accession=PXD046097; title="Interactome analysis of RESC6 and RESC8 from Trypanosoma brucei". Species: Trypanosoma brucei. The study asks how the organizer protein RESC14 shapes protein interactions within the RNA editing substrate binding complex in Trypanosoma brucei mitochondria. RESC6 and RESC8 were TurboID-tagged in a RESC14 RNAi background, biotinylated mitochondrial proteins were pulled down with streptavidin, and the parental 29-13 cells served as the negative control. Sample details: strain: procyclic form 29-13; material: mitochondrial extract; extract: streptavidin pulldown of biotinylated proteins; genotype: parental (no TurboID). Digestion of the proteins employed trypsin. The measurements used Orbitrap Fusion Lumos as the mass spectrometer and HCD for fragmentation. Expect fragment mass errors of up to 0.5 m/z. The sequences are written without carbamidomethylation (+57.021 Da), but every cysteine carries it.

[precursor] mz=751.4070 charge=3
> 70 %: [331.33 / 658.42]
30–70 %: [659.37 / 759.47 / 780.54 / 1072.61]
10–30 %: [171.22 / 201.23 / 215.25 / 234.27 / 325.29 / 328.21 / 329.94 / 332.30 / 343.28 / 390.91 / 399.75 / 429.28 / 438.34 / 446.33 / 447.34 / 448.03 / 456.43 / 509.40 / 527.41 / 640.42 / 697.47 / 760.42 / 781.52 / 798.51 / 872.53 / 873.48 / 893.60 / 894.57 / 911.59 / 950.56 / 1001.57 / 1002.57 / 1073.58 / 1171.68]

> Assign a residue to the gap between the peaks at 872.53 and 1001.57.
Gap: 129.04 | Match: glutamate (E) | Residue mass: 129.04

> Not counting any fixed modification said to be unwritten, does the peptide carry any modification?
No reportable modification.

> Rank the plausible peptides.
1) VAPGSTIALGTLVAEITPDDPSK | 99%

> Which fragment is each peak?
y2 at 234.27, y3 at 331.33, y4 at 446.33, y6 at 658.42, y6 2+ at 329.94, y7 at 759.47, y8 at 872.53, y9 at 1001.57, y10 at 1072.61, y11 at 1171.68, b2 at 171.22, b4 at 325.29, b8 at 697.47, y4-NH3 at 429.28, y6-H2O at 640.42, y6 isotope at 659.37, y7 isotope at 760.42, y8 isotope at 873.48, y9 isotope at 1002.57, y10 isotope at 1073.58

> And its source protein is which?
Acetyl-CoA carboxylase, putative (Tb08.10K10.720, Q57YR7), residues 714 to 736.